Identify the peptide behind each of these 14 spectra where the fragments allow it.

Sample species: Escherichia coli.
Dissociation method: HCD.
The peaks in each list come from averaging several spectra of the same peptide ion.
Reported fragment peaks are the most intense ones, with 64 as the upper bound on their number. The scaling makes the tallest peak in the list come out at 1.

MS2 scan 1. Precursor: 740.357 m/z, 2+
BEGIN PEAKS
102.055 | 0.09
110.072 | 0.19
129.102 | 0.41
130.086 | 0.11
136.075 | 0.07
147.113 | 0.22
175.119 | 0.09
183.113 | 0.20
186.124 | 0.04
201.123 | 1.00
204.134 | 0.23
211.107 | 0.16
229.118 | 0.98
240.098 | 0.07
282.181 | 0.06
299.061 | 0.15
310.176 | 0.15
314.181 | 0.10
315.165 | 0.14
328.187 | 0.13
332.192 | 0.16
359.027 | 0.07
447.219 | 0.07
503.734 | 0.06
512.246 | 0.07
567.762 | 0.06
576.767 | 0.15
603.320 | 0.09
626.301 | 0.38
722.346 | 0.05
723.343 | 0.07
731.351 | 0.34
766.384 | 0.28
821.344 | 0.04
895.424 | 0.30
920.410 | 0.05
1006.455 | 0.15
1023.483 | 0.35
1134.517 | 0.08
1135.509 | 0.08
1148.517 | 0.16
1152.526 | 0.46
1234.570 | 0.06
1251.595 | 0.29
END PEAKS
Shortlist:
1) EVVEQEYRDQGK - secure, 99%
PTMs: none | Explained intensity: 88% | Cleavages seen: 10 of 11 | Protein: Glucose-6-phosphate isomerase (pgi, P0A6T1)
Peak annotations: 201.123: a2, 229.118: b2, 1152.526: y9, 129.102: y1-H2O, 626.301: y10²⁺, 1023.483: y8, 731.351: p-H2O²⁺, 895.424: y7, 1251.595: y10, 766.384: y6, 204.134: y2, 147.113: y1, 211.107: b2-H2O, 332.192: y3, 1148.517: b9, 576.767: y9²⁺, 310.176: b3-H2O, 1006.455: y8-NH3, 315.165: y3-NH3, 328.187: b3, 130.086: y1-NH3, 314.181: y3-H2O, 603.320: y5, 102.055: a1, 1135.509: y9-NH3, 1134.517: y9-H2O, 512.246: y8²⁺, 447.219: y4, 136.075: imm(Y), 1234.570: y10-NH3, 567.762: y9-H2O²⁺, 503.734: y8-NH3²⁺, 186.124: y2-H2O

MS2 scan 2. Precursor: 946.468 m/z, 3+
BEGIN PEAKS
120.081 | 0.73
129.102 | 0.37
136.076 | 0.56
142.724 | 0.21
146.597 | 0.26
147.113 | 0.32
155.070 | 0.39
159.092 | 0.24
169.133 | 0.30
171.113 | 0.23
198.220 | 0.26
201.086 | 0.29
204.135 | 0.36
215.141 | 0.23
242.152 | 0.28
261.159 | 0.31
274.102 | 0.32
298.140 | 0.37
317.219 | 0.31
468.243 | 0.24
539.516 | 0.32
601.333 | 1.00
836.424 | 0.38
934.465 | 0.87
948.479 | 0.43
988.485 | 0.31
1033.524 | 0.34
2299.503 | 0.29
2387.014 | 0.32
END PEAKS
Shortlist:
1) GDTLYLDWLEDGIAELVFDAPGSVNK - uncertain, 60%
2) something unlisted - uncertain, 40%
Peak annotations: 601.333: y6, 934.465: y9, 120.081: imm(F), 136.076: imm(Y), 129.102: y1-H2O, 1033.524: y10, 147.113: y1, 274.102: b3, 261.159: y2, 201.086: internal-AE, 242.152: internal-GIA, 159.092: imm(W), 215.141: internal-TL, 171.113: internal-GI

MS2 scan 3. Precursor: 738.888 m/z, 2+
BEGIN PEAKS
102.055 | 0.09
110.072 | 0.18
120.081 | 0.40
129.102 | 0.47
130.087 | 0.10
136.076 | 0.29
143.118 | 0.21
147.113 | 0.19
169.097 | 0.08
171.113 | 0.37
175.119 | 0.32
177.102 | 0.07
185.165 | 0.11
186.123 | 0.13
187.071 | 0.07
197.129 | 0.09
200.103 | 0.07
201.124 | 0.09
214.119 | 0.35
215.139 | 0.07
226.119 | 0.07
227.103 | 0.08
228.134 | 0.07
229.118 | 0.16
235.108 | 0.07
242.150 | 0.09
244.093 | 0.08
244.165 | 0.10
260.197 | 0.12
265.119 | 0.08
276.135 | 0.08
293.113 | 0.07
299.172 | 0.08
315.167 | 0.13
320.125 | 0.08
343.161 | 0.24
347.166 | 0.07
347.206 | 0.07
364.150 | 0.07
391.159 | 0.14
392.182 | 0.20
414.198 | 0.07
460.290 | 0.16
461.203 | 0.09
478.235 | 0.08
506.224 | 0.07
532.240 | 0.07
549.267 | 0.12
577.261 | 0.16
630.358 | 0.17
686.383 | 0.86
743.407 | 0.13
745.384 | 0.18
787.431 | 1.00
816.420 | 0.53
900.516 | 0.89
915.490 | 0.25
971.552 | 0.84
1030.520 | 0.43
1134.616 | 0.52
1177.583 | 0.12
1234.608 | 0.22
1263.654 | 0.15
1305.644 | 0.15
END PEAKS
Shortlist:
1) GGVEYAITPEIATR - secure, 99%
PTMs: none | Explained intensity: 57% | Cleavages seen: 9 of 13 | Protein: Outer membrane protein A (ompA, P0A910)
Peak annotations: 787.431: y7, 900.516: y8, 686.383: y6, 971.552: y9, 1134.616: y10, 214.119: b3, 175.119: y1, 136.076: imm(Y), 343.161: b4, 392.182: internal-VEY, 229.118: internal-VE, 577.261: b6, 460.290: y4, 1263.654: y11, 315.167: a4, 186.123: a3, 549.267: a6, 102.055: imm(E), 197.129: internal-IT-H2O, 201.124: internal-VE-CO, 478.235: a5, 265.119: internal-EY-CO, 227.103: internal-PE, 347.206: y3, 506.224: b5, 364.150: internal-EYA, 215.139: internal-IT, 293.113: internal-EY, 235.108: internal-YA

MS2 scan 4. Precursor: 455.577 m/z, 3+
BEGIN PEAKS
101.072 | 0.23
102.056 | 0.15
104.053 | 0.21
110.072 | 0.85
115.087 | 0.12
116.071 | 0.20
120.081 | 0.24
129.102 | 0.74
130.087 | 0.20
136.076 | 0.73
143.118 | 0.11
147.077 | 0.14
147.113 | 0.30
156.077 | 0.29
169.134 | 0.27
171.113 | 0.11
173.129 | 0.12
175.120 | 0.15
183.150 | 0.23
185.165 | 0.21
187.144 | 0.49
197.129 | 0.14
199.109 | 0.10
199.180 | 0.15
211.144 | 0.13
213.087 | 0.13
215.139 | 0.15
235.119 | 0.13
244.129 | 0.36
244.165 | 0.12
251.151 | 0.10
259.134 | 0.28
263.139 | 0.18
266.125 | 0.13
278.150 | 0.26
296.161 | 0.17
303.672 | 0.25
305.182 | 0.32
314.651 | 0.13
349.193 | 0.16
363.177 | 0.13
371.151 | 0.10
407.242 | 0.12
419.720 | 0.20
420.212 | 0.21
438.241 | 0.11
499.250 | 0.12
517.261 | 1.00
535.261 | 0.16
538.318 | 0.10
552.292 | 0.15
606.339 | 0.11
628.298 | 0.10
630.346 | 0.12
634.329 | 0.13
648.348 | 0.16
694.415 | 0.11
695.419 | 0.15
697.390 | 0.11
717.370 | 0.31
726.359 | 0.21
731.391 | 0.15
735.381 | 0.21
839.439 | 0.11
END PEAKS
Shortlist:
1) GGRYTVTLPDGTK - secure, 99%
PTMs: none | Explained intensity: 34% | Cleavages seen: 7 of 12 | Protein: Protein YdgH (ydgH, P76177)
Peak annotations: 517.261: y5, 129.102: y1-H2O, 305.182: y3, 717.370: b7-H2O, 147.113: y1, 259.134: y5²⁺, 735.381: b7, 420.212: y4, 130.087: y1-NH3, 116.071: y2-NH3²⁺, 535.261: b5, 731.391: y7, 634.329: b6, 499.250: y5-H2O, 630.346: y6, 606.339: a6, 371.151: internal-PDGT

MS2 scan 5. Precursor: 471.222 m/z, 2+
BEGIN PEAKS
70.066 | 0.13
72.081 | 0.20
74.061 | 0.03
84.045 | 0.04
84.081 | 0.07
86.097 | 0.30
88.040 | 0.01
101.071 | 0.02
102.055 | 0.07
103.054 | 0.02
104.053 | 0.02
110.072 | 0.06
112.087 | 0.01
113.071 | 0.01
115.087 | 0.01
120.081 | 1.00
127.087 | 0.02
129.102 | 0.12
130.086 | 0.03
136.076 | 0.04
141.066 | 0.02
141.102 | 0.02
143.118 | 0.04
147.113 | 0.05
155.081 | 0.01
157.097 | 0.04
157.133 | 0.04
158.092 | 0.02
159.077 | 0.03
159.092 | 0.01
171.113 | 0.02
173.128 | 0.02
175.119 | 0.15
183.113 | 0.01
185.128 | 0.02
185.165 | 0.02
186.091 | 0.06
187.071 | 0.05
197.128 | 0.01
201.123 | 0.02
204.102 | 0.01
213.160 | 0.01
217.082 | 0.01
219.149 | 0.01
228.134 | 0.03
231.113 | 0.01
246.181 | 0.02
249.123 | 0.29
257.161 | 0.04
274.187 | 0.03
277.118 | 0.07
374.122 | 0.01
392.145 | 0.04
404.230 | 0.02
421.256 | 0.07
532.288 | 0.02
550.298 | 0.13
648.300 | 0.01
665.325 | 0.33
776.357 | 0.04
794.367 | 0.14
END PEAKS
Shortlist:
1) FEDEFVR - secure, 99%
PTMs: none | Explained intensity: 65% | Cleavages seen: 6 of 6 | Protein: UDP-3-O-acyl-N-acetylglucosamine deacetylase (lpxC, P0A725)
Peak annotations: 120.081: imm(F), 665.325: y5, 249.123: a2, 72.081: imm(V), 175.119: y1, 794.367: y6, 550.298: y4, 421.256: y3, 277.118: b2, 102.055: imm(E), 84.045: imm(E-H2O), 392.145: b3, 776.357: y6-H2O, 257.161: y2-NH3, 274.187: y2, 158.092: y1-NH3, 532.288: y4-H2O, 404.230: y3-NH3, 88.040: imm(D), 648.300: y5-NH3, 112.087: imm(R-NH3), 374.122: internal-EDE

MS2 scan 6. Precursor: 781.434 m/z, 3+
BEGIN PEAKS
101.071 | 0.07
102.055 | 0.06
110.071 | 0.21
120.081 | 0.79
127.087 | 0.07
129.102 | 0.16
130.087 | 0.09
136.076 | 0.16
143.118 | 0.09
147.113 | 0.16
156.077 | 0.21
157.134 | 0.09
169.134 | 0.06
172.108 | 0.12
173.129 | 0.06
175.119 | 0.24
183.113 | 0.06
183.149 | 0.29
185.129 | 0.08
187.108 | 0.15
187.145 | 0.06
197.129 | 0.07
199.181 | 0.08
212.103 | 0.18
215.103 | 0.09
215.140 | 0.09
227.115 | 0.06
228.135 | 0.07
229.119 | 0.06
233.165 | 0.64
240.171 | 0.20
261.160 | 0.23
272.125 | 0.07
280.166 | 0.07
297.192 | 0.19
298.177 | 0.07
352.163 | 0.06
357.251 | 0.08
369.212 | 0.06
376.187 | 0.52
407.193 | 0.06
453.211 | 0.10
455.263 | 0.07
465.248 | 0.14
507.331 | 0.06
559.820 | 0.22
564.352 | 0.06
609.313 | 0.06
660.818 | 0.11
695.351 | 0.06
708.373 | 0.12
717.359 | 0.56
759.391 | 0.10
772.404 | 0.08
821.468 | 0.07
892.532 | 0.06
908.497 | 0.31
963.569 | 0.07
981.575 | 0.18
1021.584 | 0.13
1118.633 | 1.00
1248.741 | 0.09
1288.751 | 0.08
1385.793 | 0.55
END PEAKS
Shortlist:
1) FIDVGTGPGLPGIPLSIVRPEAH - secure, 99%
PTMs: none | Explained intensity: 58% | Cleavages seen: 13 of 22 | Protein: Ribosomal RNA small subunit methyltransferase G (rsmG, P0A6U5)
Peak annotations: 1118.633: y10, 120.081: imm(F), 233.165: a2, 1385.793: y13, 376.187: b3, 908.497: y8, 261.160: b2, 559.820: y10²⁺, 110.071: imm(H), 156.077: y1, 212.103: internal-GPG, 187.108: internal-DV-CO, 1021.584: y9, 708.373: y6, 453.211: y4, 215.103: internal-DV, 1288.751: y12, 272.125: internal-DVG, 298.177: internal-PLS, 821.468: y7, 280.166: internal-PLS-H2O, 227.115: y2, 229.119: internal-ID, 609.313: y5, 102.055: imm(E)

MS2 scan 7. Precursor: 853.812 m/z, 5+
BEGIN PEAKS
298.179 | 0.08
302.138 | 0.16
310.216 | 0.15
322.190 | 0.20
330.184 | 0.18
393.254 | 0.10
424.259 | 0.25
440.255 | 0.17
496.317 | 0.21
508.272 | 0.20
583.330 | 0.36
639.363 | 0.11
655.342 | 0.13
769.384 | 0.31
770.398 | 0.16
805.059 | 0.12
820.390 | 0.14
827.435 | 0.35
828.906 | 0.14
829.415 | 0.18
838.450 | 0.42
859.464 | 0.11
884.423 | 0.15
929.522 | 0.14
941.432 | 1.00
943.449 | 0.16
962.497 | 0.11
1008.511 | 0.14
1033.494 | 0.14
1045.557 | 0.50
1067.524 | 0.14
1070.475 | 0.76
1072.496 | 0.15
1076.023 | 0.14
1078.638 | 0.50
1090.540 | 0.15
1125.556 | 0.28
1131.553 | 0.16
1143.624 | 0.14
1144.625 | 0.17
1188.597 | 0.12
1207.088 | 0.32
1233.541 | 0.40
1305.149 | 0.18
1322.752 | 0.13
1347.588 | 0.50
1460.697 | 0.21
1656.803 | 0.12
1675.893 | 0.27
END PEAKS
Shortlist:
1) FSLGAGVGVVEHPYKDYDTDVYPVPVINYEGDNFWFR - probable, 90%
PTMs: none | Explained intensity: 53% | Cleavages seen: 14 of 36 | Protein: MltA-interacting protein (mipA, P0A908)
Peak annotations: 941.432: y7, 1070.475: y8, 1347.588: y10, 1233.541: y9, 1207.088: b22²⁺, 769.384: y5, 1125.556: b21²⁺, 424.259: internal-PVIN, 1460.697: y11, 508.272: y3, 322.190: y2, 1305.149: b24²⁺, 330.184: b3-H2O, 770.398: y5+i, 884.423: y6, 310.216: internal-PVI, 1067.524: b20-NH3²⁺, 1076.023: b20²⁺, 1008.511: y16²⁺, 655.342: y4, 805.059: b22³⁺, 393.254: internal-PVPV

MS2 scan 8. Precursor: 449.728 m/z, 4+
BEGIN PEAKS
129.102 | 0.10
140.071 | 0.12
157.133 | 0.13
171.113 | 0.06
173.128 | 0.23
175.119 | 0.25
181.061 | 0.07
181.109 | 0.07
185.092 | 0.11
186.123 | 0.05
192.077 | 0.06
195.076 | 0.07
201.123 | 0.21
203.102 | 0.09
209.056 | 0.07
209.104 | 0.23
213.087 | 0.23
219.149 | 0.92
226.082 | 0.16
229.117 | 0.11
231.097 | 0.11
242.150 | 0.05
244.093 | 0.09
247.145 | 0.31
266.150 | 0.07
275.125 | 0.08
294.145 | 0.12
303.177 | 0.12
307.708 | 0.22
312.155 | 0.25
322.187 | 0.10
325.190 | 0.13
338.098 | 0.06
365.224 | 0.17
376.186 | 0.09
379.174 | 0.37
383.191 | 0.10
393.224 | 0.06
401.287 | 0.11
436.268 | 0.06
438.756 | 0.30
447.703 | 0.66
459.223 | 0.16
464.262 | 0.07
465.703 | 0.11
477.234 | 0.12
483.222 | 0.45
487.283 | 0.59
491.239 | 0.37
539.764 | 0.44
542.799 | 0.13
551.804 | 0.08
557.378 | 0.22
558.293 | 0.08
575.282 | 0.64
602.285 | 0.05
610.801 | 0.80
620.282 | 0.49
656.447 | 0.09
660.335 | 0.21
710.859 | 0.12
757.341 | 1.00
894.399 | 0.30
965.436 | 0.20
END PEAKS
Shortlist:
1) FVETVAALAHHEGMGAR - secure, 99%
PTMs: none | Explained intensity: 71% | Cleavages seen: 13 of 16 | Protein: Cytosine deaminase (codA, P25524)
Peak annotations: 757.341: y7, 219.149: a2, 610.801: y12²⁺, 447.703: y8²⁺, 575.282: y11²⁺, 620.282: y6, 483.222: y9²⁺, 539.764: y10²⁺, 491.239: y5, 379.174: y7²⁺, 247.145: b2, 894.399: y8, 175.119: y1, 173.128: internal-TV-CO, 209.104: internal-AH, 213.087: internal-ET-H2O, 201.123: internal-TV, 660.335: y13²⁺, 965.436: y9, 459.223: b4-H2O, 303.177: y3, 477.234: b4, 710.859: y14²⁺, 229.117: internal-VE, 231.097: internal-ET, 322.187: internal-LAH, 376.186: b3, 203.102: internal-ET-CO, 558.293: b5-H2O, 275.125: internal-HH, 181.109: internal-AH-CO, 393.224: internal-ALAH, 171.113: internal-VA, 242.150: internal-VAA

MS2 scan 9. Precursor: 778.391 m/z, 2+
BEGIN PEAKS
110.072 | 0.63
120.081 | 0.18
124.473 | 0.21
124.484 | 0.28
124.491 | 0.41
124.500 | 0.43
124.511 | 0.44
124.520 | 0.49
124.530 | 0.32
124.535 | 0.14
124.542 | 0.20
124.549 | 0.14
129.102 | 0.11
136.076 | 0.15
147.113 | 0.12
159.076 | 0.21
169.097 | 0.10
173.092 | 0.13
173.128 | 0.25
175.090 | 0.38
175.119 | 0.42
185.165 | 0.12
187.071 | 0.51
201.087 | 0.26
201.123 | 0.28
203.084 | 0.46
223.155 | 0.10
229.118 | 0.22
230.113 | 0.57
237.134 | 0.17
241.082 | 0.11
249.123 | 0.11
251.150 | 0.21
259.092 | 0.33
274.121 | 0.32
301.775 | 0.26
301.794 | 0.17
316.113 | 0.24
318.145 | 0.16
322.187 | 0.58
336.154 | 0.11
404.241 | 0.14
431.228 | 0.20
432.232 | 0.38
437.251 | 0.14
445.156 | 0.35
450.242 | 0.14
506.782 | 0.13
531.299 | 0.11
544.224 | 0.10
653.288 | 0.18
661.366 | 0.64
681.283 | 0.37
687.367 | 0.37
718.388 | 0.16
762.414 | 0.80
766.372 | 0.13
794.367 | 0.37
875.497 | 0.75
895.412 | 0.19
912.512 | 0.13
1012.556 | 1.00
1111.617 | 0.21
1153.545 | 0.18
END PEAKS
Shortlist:
1) GEEEVHLTPIEFR - secure, 99%
PTMs: none | Explained intensity: 52% | Cleavages seen: 9 of 12 | Protein: KDP operon transcriptional regulatory protein KdpE (kdpE, P21866)
Peak annotations: 1012.556: y8, 762.414: y6, 875.497: y7, 661.366: y5, 110.072: imm(H), 322.187: y2, 187.071: b2, 175.119: y1, 794.367: b7, 681.283: b6, 445.156: b4, 259.092: internal-EE, 201.123: internal-EV-CO, 316.113: b3, 229.118: internal-EV, 159.076: a2, 251.150: internal-HL, 1111.617: y9, 895.412: b8, 653.288: a6, 120.081: imm(F), 237.134: internal-VH, 766.372: a7, 506.782: y8²⁺, 241.082: internal-EE-H2O, 223.155: internal-HL-CO, 544.224: b5

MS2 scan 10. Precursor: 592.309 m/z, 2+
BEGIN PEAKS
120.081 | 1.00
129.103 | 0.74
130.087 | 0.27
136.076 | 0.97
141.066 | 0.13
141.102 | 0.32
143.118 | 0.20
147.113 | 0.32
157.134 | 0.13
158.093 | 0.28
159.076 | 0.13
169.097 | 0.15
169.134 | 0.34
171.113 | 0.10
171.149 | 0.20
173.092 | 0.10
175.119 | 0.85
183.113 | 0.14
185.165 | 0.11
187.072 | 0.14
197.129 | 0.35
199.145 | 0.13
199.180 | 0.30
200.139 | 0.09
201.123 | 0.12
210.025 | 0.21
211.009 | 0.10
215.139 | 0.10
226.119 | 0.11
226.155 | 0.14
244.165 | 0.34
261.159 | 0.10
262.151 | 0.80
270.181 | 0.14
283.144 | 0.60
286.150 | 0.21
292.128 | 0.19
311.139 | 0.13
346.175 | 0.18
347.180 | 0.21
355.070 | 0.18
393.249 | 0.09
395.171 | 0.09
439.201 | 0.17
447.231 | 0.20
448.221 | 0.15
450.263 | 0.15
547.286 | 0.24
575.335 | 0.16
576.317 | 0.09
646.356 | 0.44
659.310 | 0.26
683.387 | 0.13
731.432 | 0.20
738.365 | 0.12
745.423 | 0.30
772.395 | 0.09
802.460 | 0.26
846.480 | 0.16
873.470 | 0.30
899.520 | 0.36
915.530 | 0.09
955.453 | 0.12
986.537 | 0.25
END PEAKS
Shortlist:
1) FYQVVVADSR - secure, 99%
PTMs: none | Explained intensity: 40% | Cleavages seen: 7 of 9 | Protein: Small ribosomal subunit protein bS16 (rpsP, P0A7T3)
Peak annotations: 120.081: imm(F), 136.076: imm(Y), 175.119: y1, 262.151: y2, 283.144: a2, 646.356: y6, 745.423: y7, 873.470: y8, 158.093: y1-NH3, 547.286: y5, 439.201: b3, 448.221: y4, 270.181: internal-VVA, 311.139: b2

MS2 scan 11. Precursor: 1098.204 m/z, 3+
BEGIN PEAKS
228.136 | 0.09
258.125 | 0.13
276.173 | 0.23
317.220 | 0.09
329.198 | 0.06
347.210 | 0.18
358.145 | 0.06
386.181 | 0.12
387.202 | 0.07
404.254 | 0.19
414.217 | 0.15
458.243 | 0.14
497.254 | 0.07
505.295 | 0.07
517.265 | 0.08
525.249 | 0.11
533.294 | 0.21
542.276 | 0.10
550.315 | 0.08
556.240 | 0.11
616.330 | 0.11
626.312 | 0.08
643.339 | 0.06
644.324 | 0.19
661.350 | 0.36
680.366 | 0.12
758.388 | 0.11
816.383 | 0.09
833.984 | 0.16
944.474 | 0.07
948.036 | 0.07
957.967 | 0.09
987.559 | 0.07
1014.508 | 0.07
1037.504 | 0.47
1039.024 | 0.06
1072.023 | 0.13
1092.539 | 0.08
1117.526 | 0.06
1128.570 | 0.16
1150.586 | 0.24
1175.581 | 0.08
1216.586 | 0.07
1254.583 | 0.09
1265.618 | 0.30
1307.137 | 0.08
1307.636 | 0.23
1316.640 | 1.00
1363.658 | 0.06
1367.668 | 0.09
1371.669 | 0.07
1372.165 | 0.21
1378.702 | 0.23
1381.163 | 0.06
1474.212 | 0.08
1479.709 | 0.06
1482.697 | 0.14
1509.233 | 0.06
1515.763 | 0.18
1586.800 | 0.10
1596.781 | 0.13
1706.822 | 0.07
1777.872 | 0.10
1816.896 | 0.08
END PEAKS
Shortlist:
1) FKAWQPGGAGTDFLTEAHLDLPMEFESIGK - secure, 99%
PTMs: none | Explained intensity: 74% | Cleavages seen: 17 of 29 | Protein: NADH-quinone oxidoreductase subunit F (nuoF, P31979)
Peak annotations: 1316.640: y25²⁺, 1037.504: y9, 661.350: b5, 1265.618: y11, 1150.586: y10, 276.173: b2, 1378.702: y12, 1307.636: y25-H2O²⁺, 533.294: b4, 1372.165: b25-NH3²⁺, 404.254: y4, 644.324: b5-NH3, 347.210: b3, 1515.763: y13, 1128.570: b21²⁺, 258.125: internal-AW, 1072.023: b20²⁺, 680.366: y6, 386.181: internal-AWQ, 1586.800: y14, 542.276: b11-H2O²⁺, 1777.872: b17, 957.967: b18²⁺, 317.220: y3, 1307.137: b24²⁺, 1816.896: y16, 1092.539: p-NH3³⁺, 1175.581: y21²⁺, 505.295: a4, 1014.508: b19²⁺, 1706.822: b16, 1371.669: b25-H2O²⁺, 1216.586: b12, 329.198: b3-H2O, 1509.233: y28²⁺, 643.339: b5-H2O, 1479.709: b27-H2O²⁺, 358.145: internal-PME, 1039.024: y18²⁺, 1363.658: b13

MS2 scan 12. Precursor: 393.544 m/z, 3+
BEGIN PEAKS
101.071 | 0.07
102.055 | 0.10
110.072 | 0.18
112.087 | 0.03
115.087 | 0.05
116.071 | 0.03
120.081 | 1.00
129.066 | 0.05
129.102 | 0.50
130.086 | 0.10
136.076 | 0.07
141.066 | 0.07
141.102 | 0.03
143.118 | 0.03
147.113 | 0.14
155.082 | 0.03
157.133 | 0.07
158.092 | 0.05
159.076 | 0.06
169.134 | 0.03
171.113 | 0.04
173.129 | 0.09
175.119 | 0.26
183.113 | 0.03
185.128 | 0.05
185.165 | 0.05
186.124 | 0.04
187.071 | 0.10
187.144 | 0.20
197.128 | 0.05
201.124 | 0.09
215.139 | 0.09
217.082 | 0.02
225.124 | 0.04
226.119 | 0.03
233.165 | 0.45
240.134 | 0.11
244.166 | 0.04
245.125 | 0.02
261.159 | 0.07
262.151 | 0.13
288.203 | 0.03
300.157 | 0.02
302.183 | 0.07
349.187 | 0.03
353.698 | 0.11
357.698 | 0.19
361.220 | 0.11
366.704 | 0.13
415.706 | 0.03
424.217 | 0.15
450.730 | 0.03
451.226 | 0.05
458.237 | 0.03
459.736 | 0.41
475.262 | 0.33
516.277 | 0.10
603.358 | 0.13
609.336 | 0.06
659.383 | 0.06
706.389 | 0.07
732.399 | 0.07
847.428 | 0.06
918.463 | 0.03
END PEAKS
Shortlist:
1) FIADEKNVSR - secure, 99%
PTMs: none | Explained intensity: 62% | Cleavages seen: 9 of 9 | Protein: Exu regulon transcriptional regulator (exuR, P0ACL2)
Peak annotations: 120.081: imm(F), 233.165: a2, 459.736: y8²⁺, 475.262: y4, 175.119: y1, 357.698: y6-H2O²⁺, 424.217: y7²⁺, 366.704: y6²⁺, 262.151: y2, 603.358: y5, 361.220: y3, 102.055: imm(E), 187.071: internal-AD, 516.277: y9²⁺, 302.183: y5²⁺, 157.133: internal-IA-CO, 732.399: y6, 261.159: b2, 847.428: y7, 159.076: internal-AD-CO, 451.226: y8-NH3²⁺, 158.092: y1-NH3, 185.128: internal-IA, 450.730: b8-NH3²⁺, 112.087: imm(R-NH3), 415.706: y7-NH3²⁺, 918.463: y8, 458.237: y4-NH3, 300.157: internal-IAD, 245.125: y2-NH3

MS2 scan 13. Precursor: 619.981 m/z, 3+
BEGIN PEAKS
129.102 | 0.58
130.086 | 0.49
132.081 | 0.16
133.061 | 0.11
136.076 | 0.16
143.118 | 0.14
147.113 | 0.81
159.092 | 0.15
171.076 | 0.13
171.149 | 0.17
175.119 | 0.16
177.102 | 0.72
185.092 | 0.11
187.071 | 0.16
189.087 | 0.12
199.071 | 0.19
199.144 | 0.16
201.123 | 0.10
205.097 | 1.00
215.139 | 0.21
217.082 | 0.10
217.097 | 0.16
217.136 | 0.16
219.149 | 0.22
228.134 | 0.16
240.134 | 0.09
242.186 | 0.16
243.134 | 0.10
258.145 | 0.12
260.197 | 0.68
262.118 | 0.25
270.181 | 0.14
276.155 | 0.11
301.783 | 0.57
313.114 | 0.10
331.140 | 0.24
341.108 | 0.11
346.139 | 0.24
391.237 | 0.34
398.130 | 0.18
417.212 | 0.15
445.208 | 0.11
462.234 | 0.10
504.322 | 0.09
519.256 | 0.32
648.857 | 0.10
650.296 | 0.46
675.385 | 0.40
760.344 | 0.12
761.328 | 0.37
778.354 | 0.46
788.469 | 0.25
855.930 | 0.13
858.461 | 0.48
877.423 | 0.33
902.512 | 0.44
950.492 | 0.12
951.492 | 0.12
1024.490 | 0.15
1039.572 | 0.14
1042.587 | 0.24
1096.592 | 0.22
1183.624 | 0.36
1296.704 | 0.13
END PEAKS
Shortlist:
1) FGGNGELSGHNLGNLMLK - secure, 99%
PTMs: none | Explained intensity: 52% | Cleavages seen: 14 of 17 | Protein: Putative gluconeogenesis factor (ybhK, P75767)
Peak annotations: 205.097: b2, 147.113: y1, 177.102: a2, 260.197: y2, 129.102: y1-H2O, 130.086: y1-NH3, 902.512: y8, 675.385: y6, 1183.624: y11, 391.237: y3, 262.118: b3, 788.469: y7, 1096.592: y10, 215.139: internal-EL-CO, 187.071: internal-GE, 242.186: y2-H2O, 228.134: internal-NL, 1039.572: y9, 855.930: y17²⁺, 1296.704: y12, 258.145: internal-LSG, 201.123: internal-LS, 648.857: y12²⁺, 243.134: internal-EL, 504.322: y4, 240.134: internal-LSG-H2O

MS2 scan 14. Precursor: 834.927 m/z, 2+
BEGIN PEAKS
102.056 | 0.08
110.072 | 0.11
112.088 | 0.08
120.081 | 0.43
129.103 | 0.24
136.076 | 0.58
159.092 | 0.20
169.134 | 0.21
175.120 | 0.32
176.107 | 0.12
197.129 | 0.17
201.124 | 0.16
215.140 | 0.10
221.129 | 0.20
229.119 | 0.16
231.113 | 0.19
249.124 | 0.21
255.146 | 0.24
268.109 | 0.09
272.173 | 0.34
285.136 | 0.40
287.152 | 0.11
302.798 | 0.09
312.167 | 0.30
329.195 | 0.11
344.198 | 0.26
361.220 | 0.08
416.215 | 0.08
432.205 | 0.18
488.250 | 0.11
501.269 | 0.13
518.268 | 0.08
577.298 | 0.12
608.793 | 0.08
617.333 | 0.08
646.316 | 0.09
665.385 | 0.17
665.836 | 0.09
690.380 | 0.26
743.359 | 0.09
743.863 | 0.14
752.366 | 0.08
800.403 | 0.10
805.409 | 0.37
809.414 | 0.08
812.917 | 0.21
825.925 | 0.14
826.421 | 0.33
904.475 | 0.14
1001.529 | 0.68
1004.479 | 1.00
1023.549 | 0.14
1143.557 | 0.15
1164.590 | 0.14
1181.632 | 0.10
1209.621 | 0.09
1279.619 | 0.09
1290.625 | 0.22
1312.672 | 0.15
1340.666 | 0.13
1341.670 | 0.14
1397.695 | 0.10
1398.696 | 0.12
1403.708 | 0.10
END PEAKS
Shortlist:
1) FTLFRPFNWMGPR - secure, 99%
PTMs: none | Explained intensity: 53% | Cleavages seen: 7 of 12 | Protein: Bifunctional polymyxin resistance protein ArnA (arnA, P77398)
Peak annotations: 1004.479: y8, 120.081: imm(F), 272.173: y2, 826.421: p-NH3²⁺, 175.120: y1, 312.167: y3-NH3, 344.198: b3-H2O, 255.146: y2-NH3, 1290.625: y10-NH3, 249.124: b2, 221.129: a2, 159.092: imm(W), 231.113: b2-H2O, 665.385: b5, 197.129: internal-TL-H2O, 1143.557: y9-NH3, 1312.672: a10, 1341.670: b10+i, 1023.549: b8, 825.925: p-H2O²⁺, 1340.666: b10, 1398.696: b11+i, 329.195: y3, 1181.632: a9, 215.140: internal-TL, 1403.708: y11-NH3, 1397.695: b11, 646.316: y5, 1209.621: b9, 112.088: imm(R-NH3)